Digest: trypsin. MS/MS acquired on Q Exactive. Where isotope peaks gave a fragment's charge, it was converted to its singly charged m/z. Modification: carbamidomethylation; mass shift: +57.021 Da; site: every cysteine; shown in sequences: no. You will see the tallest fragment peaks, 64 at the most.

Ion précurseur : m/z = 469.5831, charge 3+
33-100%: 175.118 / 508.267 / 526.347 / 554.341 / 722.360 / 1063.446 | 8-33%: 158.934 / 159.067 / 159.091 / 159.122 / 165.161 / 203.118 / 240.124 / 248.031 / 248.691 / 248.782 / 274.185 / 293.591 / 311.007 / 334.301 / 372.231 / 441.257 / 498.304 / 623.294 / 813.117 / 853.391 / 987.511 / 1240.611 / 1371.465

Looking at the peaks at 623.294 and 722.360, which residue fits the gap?
The step is 99.066; valine (V) has residue mass 99.068 and matches it.

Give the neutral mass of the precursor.
Take the m/z, subtract 1.00728, multiply what remains by 3, and you get 1405.727 Da.

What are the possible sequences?
1. RIGNLMVDWFR: almost certain, 99%

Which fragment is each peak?
y1 175.118
y3 508.267
y4 623.294
y5 722.360
b4 441.257
b5 554.341
a5 526.347
imm W 159.091